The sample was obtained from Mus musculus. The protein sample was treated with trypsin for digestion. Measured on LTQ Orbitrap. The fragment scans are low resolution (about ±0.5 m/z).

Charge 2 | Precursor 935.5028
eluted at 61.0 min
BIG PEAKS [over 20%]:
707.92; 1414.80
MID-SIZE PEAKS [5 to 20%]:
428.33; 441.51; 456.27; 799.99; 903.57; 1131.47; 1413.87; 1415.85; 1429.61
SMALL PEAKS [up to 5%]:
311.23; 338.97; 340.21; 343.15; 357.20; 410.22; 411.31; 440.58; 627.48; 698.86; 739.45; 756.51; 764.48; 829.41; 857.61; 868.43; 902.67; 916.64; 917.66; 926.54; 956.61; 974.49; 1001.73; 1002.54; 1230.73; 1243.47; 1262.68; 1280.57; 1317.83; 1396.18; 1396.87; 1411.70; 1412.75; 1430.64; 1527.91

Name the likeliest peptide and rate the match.
VGDAIPSVEVFEGEPGK(+6.02)K(+6.02)
ID confidence: very strong

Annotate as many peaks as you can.
  441.51 y4
  627.48 y6
  903.57 y8
  1002.54 y9
  1131.47 y10
  1317.83 y12
  1414.80 y13
  707.92 y13++
  764.48 y14++
  799.99 y15++
  343.15 b4
  456.27 b5
  868.43 b9
  1429.61 b14
  1396.87 y13-H2O
  1411.70 b14-H2O
  1412.75 b14-NH3
  428.33 a5
  1415.85 y13 13C
  1430.64 b14 13C

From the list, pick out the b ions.
b4, b5, b9 and b14.